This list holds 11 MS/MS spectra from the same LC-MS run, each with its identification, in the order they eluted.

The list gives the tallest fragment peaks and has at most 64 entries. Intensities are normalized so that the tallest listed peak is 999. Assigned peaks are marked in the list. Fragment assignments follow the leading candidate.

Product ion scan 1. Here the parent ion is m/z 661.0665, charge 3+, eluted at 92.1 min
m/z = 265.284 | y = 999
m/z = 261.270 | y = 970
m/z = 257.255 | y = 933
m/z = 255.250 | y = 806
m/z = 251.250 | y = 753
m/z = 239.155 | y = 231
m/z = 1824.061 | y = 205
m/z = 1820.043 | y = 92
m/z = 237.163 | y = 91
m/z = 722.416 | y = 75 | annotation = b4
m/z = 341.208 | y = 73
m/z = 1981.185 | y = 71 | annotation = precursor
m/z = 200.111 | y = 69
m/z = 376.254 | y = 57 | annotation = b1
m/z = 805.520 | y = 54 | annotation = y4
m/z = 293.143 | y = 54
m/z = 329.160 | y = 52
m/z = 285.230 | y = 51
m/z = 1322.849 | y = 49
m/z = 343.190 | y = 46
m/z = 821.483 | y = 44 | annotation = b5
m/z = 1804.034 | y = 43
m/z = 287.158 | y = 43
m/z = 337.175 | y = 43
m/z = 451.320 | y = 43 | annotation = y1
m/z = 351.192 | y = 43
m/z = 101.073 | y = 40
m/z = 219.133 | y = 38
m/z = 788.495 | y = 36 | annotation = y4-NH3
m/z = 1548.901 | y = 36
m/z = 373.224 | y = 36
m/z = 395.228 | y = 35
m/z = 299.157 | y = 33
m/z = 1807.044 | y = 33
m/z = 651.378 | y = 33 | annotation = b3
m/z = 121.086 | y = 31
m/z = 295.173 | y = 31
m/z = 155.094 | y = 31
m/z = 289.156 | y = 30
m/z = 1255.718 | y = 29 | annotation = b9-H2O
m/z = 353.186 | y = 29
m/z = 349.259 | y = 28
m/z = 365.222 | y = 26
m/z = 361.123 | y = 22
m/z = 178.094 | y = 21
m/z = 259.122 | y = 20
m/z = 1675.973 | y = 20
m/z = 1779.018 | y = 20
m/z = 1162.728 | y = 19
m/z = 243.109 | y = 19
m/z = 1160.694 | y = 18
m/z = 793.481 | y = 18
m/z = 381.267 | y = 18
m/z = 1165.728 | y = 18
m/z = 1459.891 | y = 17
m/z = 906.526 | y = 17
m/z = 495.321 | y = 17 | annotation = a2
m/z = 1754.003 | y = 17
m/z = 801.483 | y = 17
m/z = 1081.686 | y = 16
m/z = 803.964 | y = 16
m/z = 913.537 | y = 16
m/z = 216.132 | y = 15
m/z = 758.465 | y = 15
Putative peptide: [TMTpro]-AFQAVQNLPTRK[TMTpro]
Confidence: very likely, 90%
Explained intensity: 7%; Bonds covered: 6 of 11

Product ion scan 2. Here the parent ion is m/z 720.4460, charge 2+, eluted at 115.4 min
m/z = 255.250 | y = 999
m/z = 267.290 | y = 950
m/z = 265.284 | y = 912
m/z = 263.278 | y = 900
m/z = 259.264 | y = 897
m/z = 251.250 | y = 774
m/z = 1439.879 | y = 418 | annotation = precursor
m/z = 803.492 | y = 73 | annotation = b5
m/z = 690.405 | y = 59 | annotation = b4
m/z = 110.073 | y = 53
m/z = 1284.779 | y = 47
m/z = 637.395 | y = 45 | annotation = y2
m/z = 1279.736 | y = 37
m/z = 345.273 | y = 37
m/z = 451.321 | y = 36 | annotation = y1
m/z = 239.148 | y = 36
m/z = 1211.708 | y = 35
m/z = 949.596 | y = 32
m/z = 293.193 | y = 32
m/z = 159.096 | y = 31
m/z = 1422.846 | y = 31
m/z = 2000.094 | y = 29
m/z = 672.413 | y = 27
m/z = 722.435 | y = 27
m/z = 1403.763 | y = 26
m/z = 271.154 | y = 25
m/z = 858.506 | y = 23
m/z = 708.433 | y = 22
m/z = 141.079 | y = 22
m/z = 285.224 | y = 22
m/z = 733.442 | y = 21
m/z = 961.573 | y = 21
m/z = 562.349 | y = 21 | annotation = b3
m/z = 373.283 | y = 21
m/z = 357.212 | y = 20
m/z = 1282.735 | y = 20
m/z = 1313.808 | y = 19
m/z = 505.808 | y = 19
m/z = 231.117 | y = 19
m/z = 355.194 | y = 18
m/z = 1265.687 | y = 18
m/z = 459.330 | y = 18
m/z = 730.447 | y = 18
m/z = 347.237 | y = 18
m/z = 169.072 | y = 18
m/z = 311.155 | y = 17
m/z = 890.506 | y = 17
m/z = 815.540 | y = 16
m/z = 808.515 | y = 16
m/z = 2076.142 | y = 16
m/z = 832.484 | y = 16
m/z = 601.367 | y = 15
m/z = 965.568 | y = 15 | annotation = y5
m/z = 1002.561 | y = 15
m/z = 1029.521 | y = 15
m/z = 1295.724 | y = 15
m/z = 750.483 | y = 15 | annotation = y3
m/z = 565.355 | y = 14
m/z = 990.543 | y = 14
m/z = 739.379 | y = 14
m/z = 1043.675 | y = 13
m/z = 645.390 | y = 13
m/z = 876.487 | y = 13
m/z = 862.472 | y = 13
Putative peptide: [TMTpro]-GLSQLWK[TMTpro]
Confidence: very likely, 90%
Explained intensity: 9%; Bonds covered: 5 of 6

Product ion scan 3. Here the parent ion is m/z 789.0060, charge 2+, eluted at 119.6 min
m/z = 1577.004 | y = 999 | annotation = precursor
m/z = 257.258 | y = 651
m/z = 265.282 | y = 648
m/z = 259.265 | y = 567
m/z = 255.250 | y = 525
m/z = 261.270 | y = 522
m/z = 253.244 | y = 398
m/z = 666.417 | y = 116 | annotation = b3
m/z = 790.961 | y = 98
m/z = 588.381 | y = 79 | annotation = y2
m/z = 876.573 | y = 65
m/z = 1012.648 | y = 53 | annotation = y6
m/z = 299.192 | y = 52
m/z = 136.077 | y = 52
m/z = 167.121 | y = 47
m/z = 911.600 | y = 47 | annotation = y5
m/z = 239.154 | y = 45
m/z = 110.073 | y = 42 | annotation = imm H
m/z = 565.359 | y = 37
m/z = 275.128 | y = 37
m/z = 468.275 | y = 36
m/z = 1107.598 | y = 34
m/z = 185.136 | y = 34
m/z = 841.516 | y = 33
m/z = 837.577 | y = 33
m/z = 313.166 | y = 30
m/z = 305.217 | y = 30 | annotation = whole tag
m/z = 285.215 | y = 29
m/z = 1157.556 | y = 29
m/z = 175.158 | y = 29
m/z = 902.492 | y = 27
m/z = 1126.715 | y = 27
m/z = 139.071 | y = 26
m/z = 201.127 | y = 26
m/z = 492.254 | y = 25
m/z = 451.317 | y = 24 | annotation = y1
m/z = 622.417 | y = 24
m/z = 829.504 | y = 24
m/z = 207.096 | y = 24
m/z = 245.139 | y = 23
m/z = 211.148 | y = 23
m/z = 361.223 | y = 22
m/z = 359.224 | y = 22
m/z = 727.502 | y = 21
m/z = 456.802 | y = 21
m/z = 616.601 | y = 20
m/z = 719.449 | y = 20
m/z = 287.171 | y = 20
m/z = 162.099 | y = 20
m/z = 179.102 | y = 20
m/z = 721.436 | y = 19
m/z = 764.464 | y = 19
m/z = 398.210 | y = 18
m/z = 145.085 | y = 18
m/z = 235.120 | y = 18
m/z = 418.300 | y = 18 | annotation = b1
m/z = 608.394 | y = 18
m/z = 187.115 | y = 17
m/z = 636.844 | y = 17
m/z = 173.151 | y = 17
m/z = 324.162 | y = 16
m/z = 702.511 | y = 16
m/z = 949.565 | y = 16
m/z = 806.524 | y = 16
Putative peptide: [TMTpro]-IFTPLLHK[TMTpro]
Confidence: very likely, 90%
Explained intensity: 23%; Bonds covered: 5 of 7

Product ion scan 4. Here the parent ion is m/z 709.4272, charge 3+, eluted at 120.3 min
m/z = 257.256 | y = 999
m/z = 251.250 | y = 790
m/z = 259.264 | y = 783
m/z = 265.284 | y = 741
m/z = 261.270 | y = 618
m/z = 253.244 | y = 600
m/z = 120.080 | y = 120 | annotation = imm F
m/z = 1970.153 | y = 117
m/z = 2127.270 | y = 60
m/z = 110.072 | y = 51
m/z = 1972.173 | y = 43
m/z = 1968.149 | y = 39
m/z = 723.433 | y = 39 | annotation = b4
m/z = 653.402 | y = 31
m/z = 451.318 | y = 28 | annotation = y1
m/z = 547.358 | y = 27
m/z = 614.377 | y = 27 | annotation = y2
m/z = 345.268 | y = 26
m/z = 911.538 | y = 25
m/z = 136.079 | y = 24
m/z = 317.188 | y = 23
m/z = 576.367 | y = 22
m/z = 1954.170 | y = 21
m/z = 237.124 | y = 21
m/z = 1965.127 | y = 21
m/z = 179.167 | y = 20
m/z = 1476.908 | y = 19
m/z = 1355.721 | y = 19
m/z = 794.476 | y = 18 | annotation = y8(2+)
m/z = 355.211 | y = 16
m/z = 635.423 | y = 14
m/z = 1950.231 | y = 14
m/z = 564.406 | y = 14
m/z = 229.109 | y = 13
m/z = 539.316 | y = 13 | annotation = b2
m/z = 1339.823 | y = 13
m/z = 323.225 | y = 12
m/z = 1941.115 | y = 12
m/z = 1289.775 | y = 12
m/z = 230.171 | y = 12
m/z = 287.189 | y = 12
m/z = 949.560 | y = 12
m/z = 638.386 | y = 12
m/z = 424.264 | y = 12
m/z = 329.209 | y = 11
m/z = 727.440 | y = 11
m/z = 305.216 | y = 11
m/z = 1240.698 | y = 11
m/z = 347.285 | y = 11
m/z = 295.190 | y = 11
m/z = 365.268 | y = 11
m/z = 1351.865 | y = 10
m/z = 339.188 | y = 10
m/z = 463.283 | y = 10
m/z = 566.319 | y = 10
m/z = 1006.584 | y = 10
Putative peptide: [TMTpro]-FSALLEK[TMTpro]DYK[TMTpro]
Confidence: very likely, 90%
Explained intensity: 4%; Bonds covered: 4 of 9

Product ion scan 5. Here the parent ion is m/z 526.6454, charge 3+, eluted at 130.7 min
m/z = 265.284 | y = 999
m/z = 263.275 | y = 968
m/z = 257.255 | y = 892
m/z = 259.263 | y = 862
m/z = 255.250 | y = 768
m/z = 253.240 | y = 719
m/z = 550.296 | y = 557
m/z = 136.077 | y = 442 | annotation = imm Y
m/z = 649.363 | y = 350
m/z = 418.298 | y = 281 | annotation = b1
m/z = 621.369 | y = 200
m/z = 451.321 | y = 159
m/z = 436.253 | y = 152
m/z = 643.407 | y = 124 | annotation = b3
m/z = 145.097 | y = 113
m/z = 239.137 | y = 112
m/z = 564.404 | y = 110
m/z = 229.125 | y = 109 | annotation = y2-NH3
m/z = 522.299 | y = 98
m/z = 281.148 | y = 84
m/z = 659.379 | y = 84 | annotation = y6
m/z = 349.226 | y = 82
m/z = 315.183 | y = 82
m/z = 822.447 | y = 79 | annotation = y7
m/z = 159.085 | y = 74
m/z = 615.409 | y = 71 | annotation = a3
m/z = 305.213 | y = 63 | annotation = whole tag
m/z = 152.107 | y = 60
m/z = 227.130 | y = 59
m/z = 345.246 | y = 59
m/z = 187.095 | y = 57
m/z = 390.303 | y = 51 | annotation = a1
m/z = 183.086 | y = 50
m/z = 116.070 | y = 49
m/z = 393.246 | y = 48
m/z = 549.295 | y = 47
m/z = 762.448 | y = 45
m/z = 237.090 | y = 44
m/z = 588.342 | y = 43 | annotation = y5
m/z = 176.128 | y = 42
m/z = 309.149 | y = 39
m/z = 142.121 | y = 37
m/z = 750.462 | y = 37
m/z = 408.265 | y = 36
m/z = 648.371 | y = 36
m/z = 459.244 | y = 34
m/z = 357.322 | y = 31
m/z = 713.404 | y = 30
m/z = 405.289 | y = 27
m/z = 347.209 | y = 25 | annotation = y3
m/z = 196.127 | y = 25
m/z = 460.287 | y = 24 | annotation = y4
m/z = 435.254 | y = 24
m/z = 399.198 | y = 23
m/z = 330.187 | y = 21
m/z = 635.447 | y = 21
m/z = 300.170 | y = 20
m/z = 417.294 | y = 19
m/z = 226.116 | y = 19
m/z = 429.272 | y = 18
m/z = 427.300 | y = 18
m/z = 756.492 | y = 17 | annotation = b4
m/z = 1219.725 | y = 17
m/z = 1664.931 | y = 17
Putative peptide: [TMTpro]-LPQIYAQLTAR
Confidence: very likely, 90%
Explained intensity: 14%; Bonds covered: 7 of 10

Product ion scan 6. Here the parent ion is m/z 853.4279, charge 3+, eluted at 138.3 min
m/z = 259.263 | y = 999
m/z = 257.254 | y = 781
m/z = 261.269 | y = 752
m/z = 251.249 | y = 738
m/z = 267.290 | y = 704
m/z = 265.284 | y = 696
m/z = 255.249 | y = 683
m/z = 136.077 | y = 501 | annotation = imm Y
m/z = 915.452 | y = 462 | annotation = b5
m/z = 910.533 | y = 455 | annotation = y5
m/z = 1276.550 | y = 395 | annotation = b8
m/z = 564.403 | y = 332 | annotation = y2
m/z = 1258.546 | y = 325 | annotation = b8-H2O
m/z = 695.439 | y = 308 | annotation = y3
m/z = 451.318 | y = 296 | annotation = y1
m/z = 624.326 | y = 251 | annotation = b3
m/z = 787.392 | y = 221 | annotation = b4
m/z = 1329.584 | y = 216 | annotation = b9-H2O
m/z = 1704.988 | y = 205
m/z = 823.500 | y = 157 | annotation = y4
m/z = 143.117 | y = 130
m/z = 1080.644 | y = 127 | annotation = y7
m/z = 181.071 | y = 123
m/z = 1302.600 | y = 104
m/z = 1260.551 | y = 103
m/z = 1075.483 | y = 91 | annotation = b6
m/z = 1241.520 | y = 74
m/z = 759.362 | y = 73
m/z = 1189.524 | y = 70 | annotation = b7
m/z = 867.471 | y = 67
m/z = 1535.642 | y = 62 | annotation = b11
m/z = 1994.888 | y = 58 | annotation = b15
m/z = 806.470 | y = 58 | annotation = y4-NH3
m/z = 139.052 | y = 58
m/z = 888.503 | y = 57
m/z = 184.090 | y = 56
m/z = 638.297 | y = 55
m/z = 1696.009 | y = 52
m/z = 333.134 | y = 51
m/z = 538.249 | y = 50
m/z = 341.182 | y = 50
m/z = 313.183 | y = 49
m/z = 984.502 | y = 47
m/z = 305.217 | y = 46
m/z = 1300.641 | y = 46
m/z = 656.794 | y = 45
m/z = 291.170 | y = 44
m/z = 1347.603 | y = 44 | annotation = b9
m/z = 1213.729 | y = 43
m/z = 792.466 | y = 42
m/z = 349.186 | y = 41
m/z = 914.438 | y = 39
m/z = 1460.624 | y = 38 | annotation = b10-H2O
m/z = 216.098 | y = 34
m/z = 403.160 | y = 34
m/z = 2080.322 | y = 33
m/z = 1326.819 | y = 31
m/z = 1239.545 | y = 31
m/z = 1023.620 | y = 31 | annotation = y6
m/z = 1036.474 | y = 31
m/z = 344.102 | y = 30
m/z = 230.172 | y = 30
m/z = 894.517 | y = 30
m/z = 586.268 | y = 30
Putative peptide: [TMTpro]-FGDYQC[Carbamidomethyl]NSAMGISQMLK[TMTpro]
Confidence: near certain, 99%
Explained intensity: 38%; Bonds covered: 14 of 16

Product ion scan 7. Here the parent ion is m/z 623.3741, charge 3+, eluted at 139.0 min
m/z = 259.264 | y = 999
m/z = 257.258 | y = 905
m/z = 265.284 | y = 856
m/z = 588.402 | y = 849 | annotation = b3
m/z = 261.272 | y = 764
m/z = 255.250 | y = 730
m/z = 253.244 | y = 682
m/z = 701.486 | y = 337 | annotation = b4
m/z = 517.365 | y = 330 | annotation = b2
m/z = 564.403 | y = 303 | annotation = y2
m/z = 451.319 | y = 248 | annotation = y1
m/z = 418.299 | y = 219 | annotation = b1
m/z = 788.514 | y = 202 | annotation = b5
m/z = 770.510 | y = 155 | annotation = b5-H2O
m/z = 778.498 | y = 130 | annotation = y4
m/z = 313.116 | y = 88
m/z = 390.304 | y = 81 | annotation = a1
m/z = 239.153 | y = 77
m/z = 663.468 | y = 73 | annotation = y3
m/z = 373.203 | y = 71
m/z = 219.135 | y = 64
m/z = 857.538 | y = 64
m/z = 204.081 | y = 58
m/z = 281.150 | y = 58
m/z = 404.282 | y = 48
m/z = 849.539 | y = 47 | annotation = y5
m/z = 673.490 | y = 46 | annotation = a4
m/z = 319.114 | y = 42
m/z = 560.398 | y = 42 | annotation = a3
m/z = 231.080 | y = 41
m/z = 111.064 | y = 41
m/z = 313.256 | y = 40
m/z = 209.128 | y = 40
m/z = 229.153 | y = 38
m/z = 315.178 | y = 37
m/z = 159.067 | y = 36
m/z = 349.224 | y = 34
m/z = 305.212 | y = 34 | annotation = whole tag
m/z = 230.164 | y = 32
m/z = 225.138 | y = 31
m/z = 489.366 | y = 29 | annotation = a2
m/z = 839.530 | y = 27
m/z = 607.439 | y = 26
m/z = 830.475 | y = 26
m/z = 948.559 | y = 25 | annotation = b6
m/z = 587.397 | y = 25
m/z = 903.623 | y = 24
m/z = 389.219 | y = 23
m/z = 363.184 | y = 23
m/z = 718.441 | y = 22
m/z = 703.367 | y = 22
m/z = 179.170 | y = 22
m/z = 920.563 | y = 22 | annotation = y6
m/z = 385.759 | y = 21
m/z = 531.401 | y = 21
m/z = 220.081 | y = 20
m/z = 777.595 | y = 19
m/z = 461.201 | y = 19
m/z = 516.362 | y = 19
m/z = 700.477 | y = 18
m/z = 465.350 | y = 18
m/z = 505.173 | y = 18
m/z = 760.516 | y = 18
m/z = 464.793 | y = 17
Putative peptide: [TMTpro]-IVAISC[Carbamidomethyl]AADVLK[TMTpro]
Confidence: near certain, 99%
Explained intensity: 33%; Bonds covered: 11 of 11

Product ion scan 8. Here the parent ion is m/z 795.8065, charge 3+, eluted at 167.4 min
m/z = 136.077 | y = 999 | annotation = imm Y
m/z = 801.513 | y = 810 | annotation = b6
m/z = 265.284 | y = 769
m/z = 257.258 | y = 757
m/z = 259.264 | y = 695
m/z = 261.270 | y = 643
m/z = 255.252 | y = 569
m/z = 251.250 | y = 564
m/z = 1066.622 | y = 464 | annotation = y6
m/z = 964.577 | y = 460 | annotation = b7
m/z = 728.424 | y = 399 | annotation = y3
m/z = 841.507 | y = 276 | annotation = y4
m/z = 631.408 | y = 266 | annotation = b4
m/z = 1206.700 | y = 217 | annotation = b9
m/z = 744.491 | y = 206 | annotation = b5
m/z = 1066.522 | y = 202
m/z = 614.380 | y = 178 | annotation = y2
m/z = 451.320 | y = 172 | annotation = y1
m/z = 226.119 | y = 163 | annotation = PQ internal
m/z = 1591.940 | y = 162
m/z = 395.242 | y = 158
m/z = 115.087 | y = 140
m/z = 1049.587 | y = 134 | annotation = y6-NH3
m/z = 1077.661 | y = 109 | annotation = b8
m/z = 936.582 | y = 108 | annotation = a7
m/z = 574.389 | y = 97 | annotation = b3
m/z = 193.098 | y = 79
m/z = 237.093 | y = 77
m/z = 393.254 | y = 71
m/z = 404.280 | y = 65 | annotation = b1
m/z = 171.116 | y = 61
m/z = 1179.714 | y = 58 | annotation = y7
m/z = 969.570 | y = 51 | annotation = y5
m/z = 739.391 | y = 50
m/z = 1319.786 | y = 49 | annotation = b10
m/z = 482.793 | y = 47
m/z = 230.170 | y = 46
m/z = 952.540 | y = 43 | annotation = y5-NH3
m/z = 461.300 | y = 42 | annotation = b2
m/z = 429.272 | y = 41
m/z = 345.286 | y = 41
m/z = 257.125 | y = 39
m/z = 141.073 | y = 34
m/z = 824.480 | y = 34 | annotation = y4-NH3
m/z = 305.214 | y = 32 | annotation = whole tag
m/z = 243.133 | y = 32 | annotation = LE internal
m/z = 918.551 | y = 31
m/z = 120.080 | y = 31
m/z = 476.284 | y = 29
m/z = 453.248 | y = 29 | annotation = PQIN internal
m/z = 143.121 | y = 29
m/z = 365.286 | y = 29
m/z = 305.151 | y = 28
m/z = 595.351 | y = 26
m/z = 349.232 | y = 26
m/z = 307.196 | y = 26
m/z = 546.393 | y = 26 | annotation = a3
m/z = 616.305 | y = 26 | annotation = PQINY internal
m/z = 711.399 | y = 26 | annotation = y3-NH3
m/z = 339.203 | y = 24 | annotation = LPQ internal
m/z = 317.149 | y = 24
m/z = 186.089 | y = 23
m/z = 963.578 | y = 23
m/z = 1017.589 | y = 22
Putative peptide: [TMTpro]-VGLGLGYLELPQINYK[TMTpro]
Confidence: near certain, 99%
Explained intensity: 50%; Bonds covered: 15 of 15

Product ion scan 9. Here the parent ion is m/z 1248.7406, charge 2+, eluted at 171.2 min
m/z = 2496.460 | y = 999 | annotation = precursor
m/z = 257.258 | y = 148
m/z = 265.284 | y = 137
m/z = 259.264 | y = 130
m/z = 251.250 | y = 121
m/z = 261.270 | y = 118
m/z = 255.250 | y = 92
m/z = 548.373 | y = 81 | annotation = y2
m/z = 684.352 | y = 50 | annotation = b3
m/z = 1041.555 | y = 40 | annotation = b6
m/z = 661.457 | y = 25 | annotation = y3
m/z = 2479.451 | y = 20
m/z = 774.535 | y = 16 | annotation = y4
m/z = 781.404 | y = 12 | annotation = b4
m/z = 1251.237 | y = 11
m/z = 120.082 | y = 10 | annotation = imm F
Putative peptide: [TMTpro]-ESYPFLPTVIDGVLLPK[TMTpro]
Confidence: very likely, 90%
Explained intensity: 61%; Bonds covered: 6 of 16

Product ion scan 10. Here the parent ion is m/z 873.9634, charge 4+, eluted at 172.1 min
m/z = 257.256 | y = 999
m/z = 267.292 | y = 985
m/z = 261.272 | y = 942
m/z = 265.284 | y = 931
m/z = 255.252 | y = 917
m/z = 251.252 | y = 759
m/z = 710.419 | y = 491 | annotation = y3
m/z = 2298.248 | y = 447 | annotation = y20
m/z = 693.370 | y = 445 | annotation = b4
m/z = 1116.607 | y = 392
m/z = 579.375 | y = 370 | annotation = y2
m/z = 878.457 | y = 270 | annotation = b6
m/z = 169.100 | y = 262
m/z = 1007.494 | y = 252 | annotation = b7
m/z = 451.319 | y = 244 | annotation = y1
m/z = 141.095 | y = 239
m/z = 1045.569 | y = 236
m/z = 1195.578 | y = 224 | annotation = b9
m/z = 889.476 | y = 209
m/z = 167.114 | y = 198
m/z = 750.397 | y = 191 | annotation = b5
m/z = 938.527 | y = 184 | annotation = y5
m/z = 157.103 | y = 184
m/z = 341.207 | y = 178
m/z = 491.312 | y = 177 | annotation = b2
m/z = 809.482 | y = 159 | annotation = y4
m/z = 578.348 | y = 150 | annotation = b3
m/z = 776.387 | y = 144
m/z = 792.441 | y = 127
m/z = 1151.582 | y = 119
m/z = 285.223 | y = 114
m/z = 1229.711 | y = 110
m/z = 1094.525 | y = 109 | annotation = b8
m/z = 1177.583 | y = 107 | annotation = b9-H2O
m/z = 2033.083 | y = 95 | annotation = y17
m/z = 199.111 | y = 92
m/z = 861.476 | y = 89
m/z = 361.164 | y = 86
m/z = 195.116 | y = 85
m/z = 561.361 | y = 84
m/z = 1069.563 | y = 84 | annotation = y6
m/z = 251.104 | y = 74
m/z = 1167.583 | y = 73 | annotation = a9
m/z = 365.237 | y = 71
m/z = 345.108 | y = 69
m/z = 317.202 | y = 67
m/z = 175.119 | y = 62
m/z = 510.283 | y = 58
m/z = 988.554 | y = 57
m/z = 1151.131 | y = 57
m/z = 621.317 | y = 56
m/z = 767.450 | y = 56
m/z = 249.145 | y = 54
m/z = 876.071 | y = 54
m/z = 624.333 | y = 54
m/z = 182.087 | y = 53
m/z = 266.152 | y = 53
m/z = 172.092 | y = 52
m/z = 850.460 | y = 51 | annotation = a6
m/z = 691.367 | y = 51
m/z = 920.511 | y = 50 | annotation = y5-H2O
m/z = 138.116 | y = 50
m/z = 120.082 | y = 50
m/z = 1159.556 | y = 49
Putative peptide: [TMTpro]-SVSDGQESTPPAPAPTSGIVGALMEVMQK[TMTpro]
Confidence: near certain, 99%
Explained intensity: 30%; Bonds covered: 15 of 28

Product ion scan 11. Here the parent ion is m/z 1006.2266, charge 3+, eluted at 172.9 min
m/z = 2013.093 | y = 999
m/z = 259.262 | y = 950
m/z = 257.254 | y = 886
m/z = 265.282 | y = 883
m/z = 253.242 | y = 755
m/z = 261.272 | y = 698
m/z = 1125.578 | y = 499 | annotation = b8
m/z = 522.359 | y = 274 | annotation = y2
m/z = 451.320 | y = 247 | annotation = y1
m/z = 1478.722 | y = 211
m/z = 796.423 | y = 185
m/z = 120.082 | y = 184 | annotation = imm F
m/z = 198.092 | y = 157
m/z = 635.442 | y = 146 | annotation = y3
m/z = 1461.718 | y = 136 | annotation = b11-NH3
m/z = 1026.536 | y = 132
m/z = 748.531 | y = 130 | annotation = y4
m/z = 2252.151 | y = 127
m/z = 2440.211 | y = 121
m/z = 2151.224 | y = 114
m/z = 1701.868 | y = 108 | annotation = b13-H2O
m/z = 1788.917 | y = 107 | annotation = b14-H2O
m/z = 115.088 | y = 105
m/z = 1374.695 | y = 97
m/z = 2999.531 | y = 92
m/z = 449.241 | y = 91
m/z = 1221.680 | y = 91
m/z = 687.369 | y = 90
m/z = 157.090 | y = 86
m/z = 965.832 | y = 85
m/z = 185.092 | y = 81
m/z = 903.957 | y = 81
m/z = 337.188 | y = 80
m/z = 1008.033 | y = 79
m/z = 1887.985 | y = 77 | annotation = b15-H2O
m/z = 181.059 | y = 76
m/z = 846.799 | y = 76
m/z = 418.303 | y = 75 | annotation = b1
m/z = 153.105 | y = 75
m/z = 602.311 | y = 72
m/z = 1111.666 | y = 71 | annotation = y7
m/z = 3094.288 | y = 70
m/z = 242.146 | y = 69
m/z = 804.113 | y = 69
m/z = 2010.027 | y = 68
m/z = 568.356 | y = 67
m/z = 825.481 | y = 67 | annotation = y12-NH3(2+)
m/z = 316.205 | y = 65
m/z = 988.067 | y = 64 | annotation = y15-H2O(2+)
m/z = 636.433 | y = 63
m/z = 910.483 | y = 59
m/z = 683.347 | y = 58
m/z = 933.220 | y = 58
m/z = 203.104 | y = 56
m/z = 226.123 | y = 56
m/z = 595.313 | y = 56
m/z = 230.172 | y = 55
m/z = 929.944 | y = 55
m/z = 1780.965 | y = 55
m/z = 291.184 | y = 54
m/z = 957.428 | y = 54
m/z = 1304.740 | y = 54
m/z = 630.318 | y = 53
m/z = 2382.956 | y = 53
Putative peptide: [TMTpro]-LMSSSVDTPQQLQSVFESLIAK[TMTpro]
Confidence: very likely, 90%
Explained intensity: 20%; Bonds covered: 7 of 21

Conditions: Sample from Cricetulus griseus. Recorded for this sample: run type: fraction series; strain: CHO-K1 GS; material: cells; extract: tryptic peptides, high pH reversed-phase fraction; fraction: fraction 4. The proteins had been digested by trypsin. Tandem mass spectra were obtained on timsTOF Pro.